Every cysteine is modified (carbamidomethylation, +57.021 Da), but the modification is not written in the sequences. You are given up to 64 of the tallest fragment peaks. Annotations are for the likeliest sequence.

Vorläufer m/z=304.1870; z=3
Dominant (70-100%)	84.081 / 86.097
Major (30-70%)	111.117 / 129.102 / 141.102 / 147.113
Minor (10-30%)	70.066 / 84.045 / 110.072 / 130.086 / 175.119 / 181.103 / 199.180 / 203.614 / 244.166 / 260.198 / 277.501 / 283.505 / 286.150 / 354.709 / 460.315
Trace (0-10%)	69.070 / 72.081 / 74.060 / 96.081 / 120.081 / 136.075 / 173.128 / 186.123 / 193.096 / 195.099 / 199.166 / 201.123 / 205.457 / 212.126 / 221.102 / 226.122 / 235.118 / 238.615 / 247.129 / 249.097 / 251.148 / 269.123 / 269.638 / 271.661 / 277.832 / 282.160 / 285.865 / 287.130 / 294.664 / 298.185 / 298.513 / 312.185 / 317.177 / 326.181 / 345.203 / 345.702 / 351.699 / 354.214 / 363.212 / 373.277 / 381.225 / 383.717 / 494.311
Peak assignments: immonium V (72.08), y1++ (74.06), immonium K-NH3 (84.08), immonium L/I (86.10), immonium F (120.08), y1-H2O (129.10), y1-NH3 (130.09), y1 (147.11), y2 (260.20), precursor-H2O+++ (298.19), precursor-NH3+++ (298.51), y3 (373.28), y4 (460.32)
Peptide: GFVFSLIK (prob. 95%)
Elemental formula: C46H71N9O10; Calculated monoisotopic mass: 909.5324 Da; Mass error: +7.4 ppm; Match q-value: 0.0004; Taxon: Homo sapiens

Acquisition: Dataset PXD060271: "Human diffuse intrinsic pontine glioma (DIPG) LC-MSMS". The sample was sourced from Homo sapiens. The study examines how H3.3K27M oncohistones drive CREB5/ID1 expression to sustain stem-like states in diffuse intrinsic pontine glioma (DIPG) cells, and how CREB5 works with the chromatin remodeler BRG1. This dataset is an anti-Flag immunoprecipitation mass spectrometry experiment in DIPG cells, comparing a Flag-tagged bait with an empty vector control. Recorded for this sample: material: cells; extract: anti-Flag immunoprecipitation. The digesting enzyme was trypsin. The instrument was Q Exactive HF, and the fragmentation method was HCD.